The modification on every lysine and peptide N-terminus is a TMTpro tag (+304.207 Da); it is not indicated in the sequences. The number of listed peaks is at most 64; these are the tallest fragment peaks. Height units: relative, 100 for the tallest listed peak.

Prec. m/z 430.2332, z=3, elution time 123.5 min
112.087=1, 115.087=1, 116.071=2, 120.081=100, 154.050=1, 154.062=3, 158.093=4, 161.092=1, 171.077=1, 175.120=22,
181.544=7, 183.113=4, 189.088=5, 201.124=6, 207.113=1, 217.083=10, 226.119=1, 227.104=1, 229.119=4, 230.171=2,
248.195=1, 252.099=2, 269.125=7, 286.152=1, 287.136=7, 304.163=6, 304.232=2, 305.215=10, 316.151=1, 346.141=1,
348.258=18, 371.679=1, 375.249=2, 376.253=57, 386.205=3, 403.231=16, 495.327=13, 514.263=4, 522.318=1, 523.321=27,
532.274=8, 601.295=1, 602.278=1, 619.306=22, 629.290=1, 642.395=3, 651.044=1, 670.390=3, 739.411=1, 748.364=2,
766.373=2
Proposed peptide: AFFSEVER
Probability: 99%
Next best: none found
Modifications: only the fixed ones
Calculated monoisotopic mass: 1287.6784 Da
Bond coverage: 7 of 7
Protein: Proliferation-associated protein 2G4 (Pa2g4, P50580)
Protein's organism: Mus musculus
Matched peaks:
112.087=1 immonium R-NH3, 115.087=1 n/a, 116.071=2 n/a, 120.081=100 immonium F, 154.050=1 n/a, 154.062=3 n/a, 158.093=4 y1-NH3, 161.092=1 n/a, 171.077=1 n/a, 175.120=22 y1,
181.544=7 n/a, 183.113=4 n/a, 189.088=5 internal SE-CO, 201.124=6 internal EV-CO, 207.113=1 n/a, 217.083=10 internal SE, 226.119=1 n/a, 227.104=1 n/a, 229.119=4 internal EV, 230.171=2 n/a,
248.195=1 n/a, 252.099=2 n/a, 269.125=7 n/a, 286.152=1 y2-H2O, 287.136=7 y2-NH3, 304.163=6 y2, 304.232=2 n/a, 305.215=10 whole tag, 316.151=1 internal SEV, 346.141=1 n/a,
348.258=18 a1, 371.679=1 n/a, 375.249=2 n/a, 376.253=57 b1, 386.205=3 y3-NH3, 403.231=16 y3, 495.327=13 a2, 514.263=4 y4-H2O, 522.318=1 n/a, 523.321=27 b2,
532.274=8 y4, 601.295=1 y5-H2O, 602.278=1 y5-NH3, 619.306=22 y5, 629.290=1 n/a, 642.395=3 a3, 651.044=1 n/a, 670.390=3 b3, 739.411=1 b4-H2O, 748.364=2 y6-H2O,
766.373=2 y6

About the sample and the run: Sample: Mus musculus. The digesting enzyme was trypsin. Data were collected on Orbitrap Fusion.